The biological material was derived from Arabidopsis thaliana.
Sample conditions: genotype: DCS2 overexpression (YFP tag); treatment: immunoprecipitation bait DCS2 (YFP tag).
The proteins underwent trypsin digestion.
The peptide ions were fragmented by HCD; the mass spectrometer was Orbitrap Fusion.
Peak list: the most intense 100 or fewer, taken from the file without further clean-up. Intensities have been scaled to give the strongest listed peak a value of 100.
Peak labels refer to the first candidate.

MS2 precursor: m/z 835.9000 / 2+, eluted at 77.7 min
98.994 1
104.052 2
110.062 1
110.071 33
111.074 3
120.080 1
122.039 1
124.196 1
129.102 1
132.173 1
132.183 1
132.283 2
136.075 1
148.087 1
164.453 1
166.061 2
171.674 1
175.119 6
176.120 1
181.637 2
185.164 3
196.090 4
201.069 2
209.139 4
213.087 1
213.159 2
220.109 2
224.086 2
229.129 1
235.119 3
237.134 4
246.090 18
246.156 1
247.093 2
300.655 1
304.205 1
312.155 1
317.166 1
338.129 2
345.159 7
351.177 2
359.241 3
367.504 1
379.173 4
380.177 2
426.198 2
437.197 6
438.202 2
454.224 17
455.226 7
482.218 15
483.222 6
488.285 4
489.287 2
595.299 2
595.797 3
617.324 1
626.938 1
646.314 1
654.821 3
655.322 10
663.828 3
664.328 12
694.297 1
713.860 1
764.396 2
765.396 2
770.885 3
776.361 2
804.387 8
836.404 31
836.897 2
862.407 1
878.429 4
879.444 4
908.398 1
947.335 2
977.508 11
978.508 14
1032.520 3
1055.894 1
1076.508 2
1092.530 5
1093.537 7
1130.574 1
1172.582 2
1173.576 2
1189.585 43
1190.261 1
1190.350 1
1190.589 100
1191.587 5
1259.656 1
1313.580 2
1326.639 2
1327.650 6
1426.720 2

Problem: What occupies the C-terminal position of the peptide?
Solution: Arginine, written R.

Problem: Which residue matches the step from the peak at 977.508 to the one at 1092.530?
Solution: Taking the difference yields 115.022, in agreement with aspartate (D), residue mass 115.027.

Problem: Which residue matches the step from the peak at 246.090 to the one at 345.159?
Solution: The gap is 99.069, which matches valine (V), residue mass 99.068.

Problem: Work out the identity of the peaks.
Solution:
175.119 y1
246.156 y2
359.241 y3
488.285 y4
617.324 y5
764.396 y6
878.429 y7
977.508 y8
1092.530 y9
1189.585 y10
595.299 y10^2
1326.639 y11
663.828 y11^2
246.090 b2
345.159 b3
482.218 b4
694.297 b6
229.129 y2-NH3
654.821 y11-H2O^2
655.322 y11-NH3^2
317.166 a3
454.224 a4
209.139 internal VH-CO
213.087 internal PD
235.119 internal HP
237.134 internal VH
312.155 internal PDV
351.177 internal NVH
426.198 internal PDVN
104.052 imm. M
110.071 imm. H
120.080 imm. F
111.074 imm. H iso1
176.120 y1 iso1
247.093 b2 iso1
455.226 a4 iso1
483.222 b4 iso1
489.287 y4 iso1
765.396 y6 iso1

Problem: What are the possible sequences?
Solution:
  MNVHPDVNFEELAR | high

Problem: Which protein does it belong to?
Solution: 26S proteasome regulatory subunit 6A homolog A (RPT5A, Q9SEI2), residues 358 to 371 (not unique: other genes encoding it, 4).